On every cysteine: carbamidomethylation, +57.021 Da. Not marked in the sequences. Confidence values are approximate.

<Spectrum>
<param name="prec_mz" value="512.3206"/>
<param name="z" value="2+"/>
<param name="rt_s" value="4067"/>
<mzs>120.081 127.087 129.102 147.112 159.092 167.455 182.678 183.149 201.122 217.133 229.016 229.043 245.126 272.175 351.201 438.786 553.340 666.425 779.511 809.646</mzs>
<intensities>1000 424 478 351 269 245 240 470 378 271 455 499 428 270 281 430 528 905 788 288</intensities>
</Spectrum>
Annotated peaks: y1+ +K = 147.112, y5+ = 553.340, y6+ +L = 666.425, y7+ +I = 779.511, y8++ +P = 438.786, b2+ +FP = 245.126, y1-H2O+ = 129.102, a2+ = 217.133, immonium F = 120.081
Peptide: FPILGVHLK
Confidence: 0.99
Modified residues: none | Chemical formula: C51H82N12O10 | Precursor mass error: -1.0 ppm | Species: Homo sapiens | Order not shown by the fragments: G5-L8

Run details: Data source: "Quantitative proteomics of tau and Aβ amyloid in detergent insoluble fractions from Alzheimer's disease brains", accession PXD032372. Taxon: Homo sapiens. The sample: material: frontal cortex; clinical group: Alzheimer's disease. Digestion was done with trypsin. Instrument: Orbitrap Eclipse; fragmentation: HCD.